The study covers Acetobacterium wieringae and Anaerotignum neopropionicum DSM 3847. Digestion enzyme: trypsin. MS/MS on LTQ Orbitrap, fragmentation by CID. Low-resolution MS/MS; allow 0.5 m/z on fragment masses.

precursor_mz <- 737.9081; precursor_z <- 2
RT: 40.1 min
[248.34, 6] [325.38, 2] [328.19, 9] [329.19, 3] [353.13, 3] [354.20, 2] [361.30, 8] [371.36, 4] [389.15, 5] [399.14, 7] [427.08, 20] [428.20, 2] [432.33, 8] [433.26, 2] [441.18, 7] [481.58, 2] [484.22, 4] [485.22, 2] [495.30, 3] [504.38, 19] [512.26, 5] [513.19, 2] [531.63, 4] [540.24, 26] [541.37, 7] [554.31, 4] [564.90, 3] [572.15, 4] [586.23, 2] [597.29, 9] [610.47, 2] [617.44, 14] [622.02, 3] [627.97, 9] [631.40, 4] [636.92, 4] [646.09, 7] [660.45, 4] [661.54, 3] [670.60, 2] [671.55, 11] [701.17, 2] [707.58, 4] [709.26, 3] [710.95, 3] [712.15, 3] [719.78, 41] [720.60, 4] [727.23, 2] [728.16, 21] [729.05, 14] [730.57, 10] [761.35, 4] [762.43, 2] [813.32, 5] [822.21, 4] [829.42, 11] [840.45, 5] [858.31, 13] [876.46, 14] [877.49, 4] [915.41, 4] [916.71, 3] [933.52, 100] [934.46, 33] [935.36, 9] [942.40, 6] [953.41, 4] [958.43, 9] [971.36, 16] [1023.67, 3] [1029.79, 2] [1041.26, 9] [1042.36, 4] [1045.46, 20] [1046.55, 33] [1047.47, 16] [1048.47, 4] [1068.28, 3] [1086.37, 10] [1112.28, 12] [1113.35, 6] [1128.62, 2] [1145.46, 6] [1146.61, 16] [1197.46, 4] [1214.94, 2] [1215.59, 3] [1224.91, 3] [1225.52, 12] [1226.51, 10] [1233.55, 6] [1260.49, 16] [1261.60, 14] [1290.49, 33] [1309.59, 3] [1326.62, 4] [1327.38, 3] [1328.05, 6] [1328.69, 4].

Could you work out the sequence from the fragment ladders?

The precursor is at m/z 737.9081, its charge is 2+, and its neutral mass is 1473.802 Da.

y series, C-terminal end first, starting from the mass of water plus a proton (19.018):
y ion 389.15: +370.13 = residues not identified by this step
y ion 504.38: +115.23 = D
y ion 730.57: +226.19 = tentatively E + P, or L/I + L/I, order unknown
y ion 829.42: +98.85 = V
y ion 958.43: +129.01 = E
y ion 1045.46: +87.03 = S
y ion 1146.61: +101.15 = T
y ion 1233.55: +86.94 = S
y ion 1290.49: +56.94 = G
The gap from the last y ion to the whole peptide (MH+) is 184.32, which corresponds to tentatively A + L/I, or P + S, order unknown

b series, read from the N-terminus, beginning at a proton (1.007):
b ion 858.31: +857.30 = residues not identified by this step
b ion 971.36: +113.05 = L/I
b ion 1086.37: +115.01 = D
b ion 1328.69: +242.32 = tentatively E + L/I, or K/Q + N, order unknown
From: last b ion; to: whole peptide (MH+ - H2O); difference: 128.11 = K/Q

Across the two ladders, b 858.31 to the complement of y 730.57: 113.06 = L/I

Together the steps give <184.32>GSTSEVLLD<242.32>(K/Q), with each open stretch written as its mass. Any L could be I.

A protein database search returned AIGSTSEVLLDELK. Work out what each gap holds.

184.32 = AI (calculated 184.121)
242.32 = EL (calculated 242.127)
Total: 1473.793 Da calculated, 1473.802 Da from the precursor.

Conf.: 0.99
Ions assigned: 389.15 is y3 | 504.38 is y4 | 617.44 is y5 or y11(2+) | 727.23 is b8-H2O | 730.57 is y6 | 829.42 is y7 | 840.45 is b9-H2O | 858.31 is b9 | 953.41 is b10-H2O | 958.43 is y8 | 971.36 is b10 | 1045.46 is y9 | 1086.37 is b11 | 1128.62 is y10-H2O | 1146.61 is y10 | 1197.46 is b12-H2O | 1233.55 is y11 | 1290.49 is y12 | 1328.69 is b13